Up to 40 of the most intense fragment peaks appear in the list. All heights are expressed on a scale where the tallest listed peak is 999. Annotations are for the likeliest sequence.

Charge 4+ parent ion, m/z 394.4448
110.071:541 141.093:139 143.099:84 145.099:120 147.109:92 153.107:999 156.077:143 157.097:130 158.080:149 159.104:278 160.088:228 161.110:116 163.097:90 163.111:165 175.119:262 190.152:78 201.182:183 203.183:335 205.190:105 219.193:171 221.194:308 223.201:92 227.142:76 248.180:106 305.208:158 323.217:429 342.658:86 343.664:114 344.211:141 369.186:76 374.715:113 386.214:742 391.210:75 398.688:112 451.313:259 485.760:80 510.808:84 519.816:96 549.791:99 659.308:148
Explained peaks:
- y3, 386.214
- imm. H, 110.071
- y1, 175.119
- y6, 659.308
- y7²⁺, 398.688
- y3-NH3, 369.186
Possible identities:
* [+304.2054]-GSLGC[+57.0215]HGTDPNR (confidence 0.65)
Neutral mass: 1573.750 Da

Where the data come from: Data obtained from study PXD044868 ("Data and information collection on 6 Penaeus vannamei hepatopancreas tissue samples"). The sample under study is from Penaeus vannamei. Cleaved with trypsin. Mass spectrometer: Q Exactive HF.